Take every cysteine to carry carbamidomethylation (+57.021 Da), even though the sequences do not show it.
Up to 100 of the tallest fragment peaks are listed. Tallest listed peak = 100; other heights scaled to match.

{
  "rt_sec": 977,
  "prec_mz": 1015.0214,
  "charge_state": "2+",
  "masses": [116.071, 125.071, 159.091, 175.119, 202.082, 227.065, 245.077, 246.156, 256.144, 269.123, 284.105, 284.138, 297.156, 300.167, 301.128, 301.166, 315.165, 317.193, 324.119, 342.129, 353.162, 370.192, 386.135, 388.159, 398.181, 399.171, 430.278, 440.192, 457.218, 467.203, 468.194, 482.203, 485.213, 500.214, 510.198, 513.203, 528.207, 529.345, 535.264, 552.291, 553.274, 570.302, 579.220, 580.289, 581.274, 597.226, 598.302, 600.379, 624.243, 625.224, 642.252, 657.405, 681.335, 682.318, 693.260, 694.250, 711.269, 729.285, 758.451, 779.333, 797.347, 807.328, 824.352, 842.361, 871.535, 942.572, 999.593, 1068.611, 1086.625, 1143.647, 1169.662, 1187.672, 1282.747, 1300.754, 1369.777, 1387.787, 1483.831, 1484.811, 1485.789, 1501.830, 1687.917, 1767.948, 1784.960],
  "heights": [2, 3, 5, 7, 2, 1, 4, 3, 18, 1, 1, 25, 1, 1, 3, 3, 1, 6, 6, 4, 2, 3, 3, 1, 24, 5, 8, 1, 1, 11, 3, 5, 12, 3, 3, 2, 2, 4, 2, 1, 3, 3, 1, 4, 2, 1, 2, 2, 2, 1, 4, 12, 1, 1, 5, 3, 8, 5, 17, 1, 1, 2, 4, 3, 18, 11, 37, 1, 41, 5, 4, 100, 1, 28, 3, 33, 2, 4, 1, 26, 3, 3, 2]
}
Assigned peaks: {"175.119": "y1 +R", "246.156": "y2 +A", "317.193": "y3 +A", "430.278": "y4 +L", "529.345": "y5 +V", "600.379": "y6 +A", "657.405": "y7 +G", "758.451": "y8 +T", "871.535": "y9 +L", "942.572": "y10 +A", "999.593": "y11 +G", "1086.625": "y12 +S", "1187.672": "y13 +T", "1300.754": "y14 +I", "1387.787": "y15 +S", "1501.830": "y16 +N", "1687.917": "y17 +W", "1784.960": "y18 +P", "245.077": "b2 +ED", "342.129": "b3 +P", "528.207": "b4 +W", "642.252": "b5 +N", "729.285": "b6 +S", "842.361": "b7 +I", "300.167": "y3-NH3", "1068.611": "y12-H2O", "1169.662": "y13-H2O", "1282.747": "y14-H2O", "1369.777": "y15-H2O", "1483.831": "y16-H2O", "1484.811": "y16-NH3", "1767.948": "y18-NH3", "227.065": "b2-H2O", "324.119": "b3-H2O", "510.198": "b4-H2O", "624.243": "b5-H2O", "625.224": "b5-NH3", "711.269": "b6-H2O", "824.352": "b7-H2O", "500.214": "a4", "202.082": "internal NS", "256.144": "internal PW-CO", "284.138": "internal PW", "297.156": "internal NSI-H2O", "301.128": "internal WN", "315.165": "internal NSI", "388.159": "internal WNS", "398.181": "internal PWN", "485.213": "internal PWNS", "159.091": "immonium W"}
Best match: EDPWNSITSGALTGAVLAAR (0.99)
Modifications: none
Formula: C88H141N25O30
Calculated mass: 2028.0276 Da
Mass error: +0.3 ppm
Bond coverage: 18 of 19
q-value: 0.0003
Order not shown by the fragments: E1-D2

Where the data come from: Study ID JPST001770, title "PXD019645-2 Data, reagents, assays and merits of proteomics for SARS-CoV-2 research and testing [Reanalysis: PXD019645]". Digestion of the proteins employed trypsin. Instrument = Orbitrap Fusion Lumos.